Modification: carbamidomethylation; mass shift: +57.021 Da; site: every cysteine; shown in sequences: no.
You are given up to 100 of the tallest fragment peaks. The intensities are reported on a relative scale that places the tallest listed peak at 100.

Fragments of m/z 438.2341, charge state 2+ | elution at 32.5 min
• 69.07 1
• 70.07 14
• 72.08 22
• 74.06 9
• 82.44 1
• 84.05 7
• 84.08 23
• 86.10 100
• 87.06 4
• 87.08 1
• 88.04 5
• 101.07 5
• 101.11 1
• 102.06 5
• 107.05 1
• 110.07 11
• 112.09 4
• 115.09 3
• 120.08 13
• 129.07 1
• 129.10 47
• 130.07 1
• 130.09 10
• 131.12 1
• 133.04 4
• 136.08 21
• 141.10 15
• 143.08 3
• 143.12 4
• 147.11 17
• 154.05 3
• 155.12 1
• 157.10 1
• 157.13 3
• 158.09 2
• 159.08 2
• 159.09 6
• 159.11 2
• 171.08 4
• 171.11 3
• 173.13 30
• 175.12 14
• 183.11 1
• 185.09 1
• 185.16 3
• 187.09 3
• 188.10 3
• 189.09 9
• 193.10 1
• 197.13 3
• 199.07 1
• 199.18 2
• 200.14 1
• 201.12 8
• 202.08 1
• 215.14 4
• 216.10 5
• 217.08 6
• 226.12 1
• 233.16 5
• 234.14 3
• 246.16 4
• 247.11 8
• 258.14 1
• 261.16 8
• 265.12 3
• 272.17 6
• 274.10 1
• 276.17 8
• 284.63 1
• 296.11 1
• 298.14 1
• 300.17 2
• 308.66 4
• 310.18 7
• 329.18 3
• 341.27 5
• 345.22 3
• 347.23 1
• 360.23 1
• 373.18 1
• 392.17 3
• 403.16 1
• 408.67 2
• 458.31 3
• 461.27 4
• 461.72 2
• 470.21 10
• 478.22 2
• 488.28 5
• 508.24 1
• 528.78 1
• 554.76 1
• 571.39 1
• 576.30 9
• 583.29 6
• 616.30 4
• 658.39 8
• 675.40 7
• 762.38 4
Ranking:
#1 IWDTVNK: 0.99
Calculated mass: 874.4549 Da; Error: -1.4 ppm; Matched intensity: 44%; Measured neutral mass: 874.454 Da
Peak labels: immonium V 72.08, immonium T 74.06, immonium K-17 84.08, immonium L/I 86.10, immonium N 87.06, immonium D 88.04, immonium K 101.11, y1-18 129.10, y1-17 130.09, y1 147.11, immonium W 159.09, y2 261.16, a2 272.17, b2 300.17, y3 360.23, y6-17^2+ 373.18, int(WDT) 403.16, y4 461.27, y5 576.30, y6 762.38

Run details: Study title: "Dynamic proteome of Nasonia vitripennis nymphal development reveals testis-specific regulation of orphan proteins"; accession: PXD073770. This sample is of Nasonia vitripennis origin. The protease here was trypsin. The spectra were recorded on Q Exactive HF.